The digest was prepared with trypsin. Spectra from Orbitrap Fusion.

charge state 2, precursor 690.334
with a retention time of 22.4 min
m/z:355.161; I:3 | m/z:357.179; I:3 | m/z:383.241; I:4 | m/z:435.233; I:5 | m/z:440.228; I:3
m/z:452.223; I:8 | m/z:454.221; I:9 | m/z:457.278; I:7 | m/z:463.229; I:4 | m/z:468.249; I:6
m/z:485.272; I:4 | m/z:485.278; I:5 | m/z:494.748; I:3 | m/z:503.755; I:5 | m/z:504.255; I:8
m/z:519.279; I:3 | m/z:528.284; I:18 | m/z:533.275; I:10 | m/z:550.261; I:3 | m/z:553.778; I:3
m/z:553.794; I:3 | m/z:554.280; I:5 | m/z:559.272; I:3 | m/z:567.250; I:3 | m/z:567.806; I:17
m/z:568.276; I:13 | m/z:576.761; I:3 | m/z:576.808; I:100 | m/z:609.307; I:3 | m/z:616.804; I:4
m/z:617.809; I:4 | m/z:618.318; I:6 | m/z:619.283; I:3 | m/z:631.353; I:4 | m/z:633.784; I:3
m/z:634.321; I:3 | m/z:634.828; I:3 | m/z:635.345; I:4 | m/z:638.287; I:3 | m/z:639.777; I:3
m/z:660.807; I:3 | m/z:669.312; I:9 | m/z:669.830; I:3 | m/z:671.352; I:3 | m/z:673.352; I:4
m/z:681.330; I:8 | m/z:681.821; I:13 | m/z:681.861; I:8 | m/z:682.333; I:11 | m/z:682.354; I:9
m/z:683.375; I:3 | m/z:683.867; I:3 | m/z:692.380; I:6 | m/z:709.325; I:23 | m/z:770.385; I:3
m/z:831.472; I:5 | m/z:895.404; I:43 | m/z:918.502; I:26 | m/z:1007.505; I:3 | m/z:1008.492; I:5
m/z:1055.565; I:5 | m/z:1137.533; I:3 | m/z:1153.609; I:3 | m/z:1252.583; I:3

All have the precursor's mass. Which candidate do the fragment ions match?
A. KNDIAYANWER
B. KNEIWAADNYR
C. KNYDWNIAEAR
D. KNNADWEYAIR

Candidate B, KNEIWAADNYR. b and y ions that find a matching peak: 1 for A, 10 for B, 2 for C and 1 for D.

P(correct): 0.99
Marked peaks: 355.161: y6^2, 357.179: internal-NEI, 452.223: y3, 457.278: a4, 468.249: b4-17, 485.272: b4, 567.250: y4, 638.287: y5, 671.352: b5, 681.330: precursor-18^2, 681.821: precursor-17^2, 709.325: y6, 895.404: y7, 1008.492: y8, 1137.533: y9
Likely interfering peptide: LDPHSSIFTHVK, 2+, precursor 690.86. Ions: 383.241: y3, 463.229: b4, 550.261: b5, 631.353: y5, 831.472: y7, 918.502: y8, 1055.565: y9